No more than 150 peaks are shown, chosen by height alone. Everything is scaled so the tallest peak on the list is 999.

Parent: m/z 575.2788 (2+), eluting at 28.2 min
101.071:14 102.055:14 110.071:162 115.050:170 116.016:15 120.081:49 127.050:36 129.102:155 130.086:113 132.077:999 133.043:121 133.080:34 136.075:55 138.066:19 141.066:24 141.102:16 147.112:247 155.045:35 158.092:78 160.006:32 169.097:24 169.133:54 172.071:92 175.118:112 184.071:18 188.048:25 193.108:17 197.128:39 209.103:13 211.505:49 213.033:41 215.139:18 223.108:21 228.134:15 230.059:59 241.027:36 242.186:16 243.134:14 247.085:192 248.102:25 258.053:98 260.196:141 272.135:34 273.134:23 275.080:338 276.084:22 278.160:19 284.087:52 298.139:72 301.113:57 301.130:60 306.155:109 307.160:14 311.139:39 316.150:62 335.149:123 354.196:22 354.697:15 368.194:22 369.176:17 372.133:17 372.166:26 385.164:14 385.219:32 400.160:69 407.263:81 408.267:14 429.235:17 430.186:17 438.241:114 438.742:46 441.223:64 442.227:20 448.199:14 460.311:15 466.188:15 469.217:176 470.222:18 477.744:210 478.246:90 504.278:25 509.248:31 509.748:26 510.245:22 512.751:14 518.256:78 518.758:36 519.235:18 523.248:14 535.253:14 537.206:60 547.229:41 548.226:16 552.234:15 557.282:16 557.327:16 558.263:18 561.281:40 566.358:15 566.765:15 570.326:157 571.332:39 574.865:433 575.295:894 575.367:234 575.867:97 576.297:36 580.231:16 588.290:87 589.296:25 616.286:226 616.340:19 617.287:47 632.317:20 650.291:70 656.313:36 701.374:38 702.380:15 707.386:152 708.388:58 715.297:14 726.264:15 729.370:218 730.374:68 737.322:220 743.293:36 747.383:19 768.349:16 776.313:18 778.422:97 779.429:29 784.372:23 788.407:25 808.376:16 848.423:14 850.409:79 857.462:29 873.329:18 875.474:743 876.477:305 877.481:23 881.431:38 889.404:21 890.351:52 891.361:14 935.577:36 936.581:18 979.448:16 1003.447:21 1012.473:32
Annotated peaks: y1 +K at 147.112; y2 +L at 260.196; y3 +F at 407.263; y4 +Y at 570.326; y5 +H at 707.386; y5++ at 354.196; y6 +A at 778.422; y7 +P at 875.474; y7++ at 438.241; y8++ +C(cam) at 518.256; b2 +NC(cam) at 275.080; b3 +P at 372.133; b5 +AH at 580.231; b6 +Y at 743.293; b7 +F at 890.351; b8 +L at 1003.447; y1-H2O at 129.102; y1-NH3 at 130.086; y2-H2O at 242.186; b2-NH3 at 258.053; b6-NH3 at 726.264; b7-NH3 at 873.329; a2 at 247.085; a5 at 552.234; a6 at 715.297; precursor-NH3++ at 566.765; internal PAH at 306.155; internal AHY at 372.166; internal HYF at 448.199; internal C(cam)PAH at 466.188; internal PAHY at 469.217; internal AHYF at 519.235; internal HYFL at 561.281; internal PAHYF at 616.286; internal PAHYFL at 729.370; imm H at 110.071; imm F at 120.081; imm C(cam) at 133.043; imm Y at 136.075; b2 isotope at 276.084; internal PAH isotope at 307.160; y5++ isotope at 354.697; y3 isotope at 408.267; y7++ isotope at 438.742; internal PAHY isotope at 470.222; y8++ isotope at 518.758; y4 isotope at 571.332; internal PAHYF isotope at 617.287; y5 isotope at 708.388; internal PAHYFL isotope at 730.374; y6 isotope at 779.429; y7 isotope at 876.477; y7 2nd isotope at 877.481; b7 isotope at 891.361
Suggested sequence: NC(cam)PAHYFLK (prob. 0.99)
Chemical formula: C53H76N14O13S; Mass error: -0.6 ppm; Cleavages seen: 8 of 8; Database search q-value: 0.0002; Protein: Vitelline membrane outer layer protein 1 homolog (LOC116292777, A0A6P8HLZ2); Residues: 64-72; Stretches of unproven order: none

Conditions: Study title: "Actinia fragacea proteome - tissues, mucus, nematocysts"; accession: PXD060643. The sample was taken from Actinia fragacea. Conditions of this sample: material: nematocysts; extract: SDT buffer protein extract, trypsin digest. Proteins were subjected to digestion with trypsin. The experiment used Q Exactive HF as its mass spectrometer.